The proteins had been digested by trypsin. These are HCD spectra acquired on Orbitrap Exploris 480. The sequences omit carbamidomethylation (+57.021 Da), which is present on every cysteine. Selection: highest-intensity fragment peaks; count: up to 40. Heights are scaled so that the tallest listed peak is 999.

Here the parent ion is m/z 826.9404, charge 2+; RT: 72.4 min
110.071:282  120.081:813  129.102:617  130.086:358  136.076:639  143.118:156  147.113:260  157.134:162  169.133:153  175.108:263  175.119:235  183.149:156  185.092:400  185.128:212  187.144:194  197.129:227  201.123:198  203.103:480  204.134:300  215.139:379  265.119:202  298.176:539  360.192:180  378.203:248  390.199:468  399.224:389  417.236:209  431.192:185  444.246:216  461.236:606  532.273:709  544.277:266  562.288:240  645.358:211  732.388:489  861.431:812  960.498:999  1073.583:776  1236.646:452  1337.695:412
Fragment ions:
- 129.102: y1-H2O
- 130.086: y1-NH3
- 136.076: imm(Y)
- 147.113: y1
- 157.134: int(IA-CO)
- 175.108: a2
- 185.092: b2-H2O
- 185.128: int(IA)
- 187.144: int(TI-CO)
- 197.129: int(TI-H2O)
- 201.123: int(SI)
- 203.103: b2
- 204.134: y2
- 215.139: int(TI)
- 265.119: int(TY)
- 298.176: b3-H2O
- 360.192: int(ITY-H2O)
- 378.203: int(ITY)
- 390.199: y4
- 399.224: b4-H2O
- 417.236: b4
- 461.236: y5
- 532.273: y6
- 562.288: b5-H2O
- 645.358: y7
- 732.388: y8
- 861.431: y9
- 960.498: y10
- 1073.583: y11
- 1236.646: y12
- 1337.695: y13
Rank 1: TTITYLVESIAAGEGK [secure]
PTMs: none; Elemental formula: C73H121N17O26; Calculated mass: 1651.8669 Da; Precursor mass error: -0.4 ppm; Share of listed intensity explained: 84%; Backbone bonds with an ion: 13 of 15; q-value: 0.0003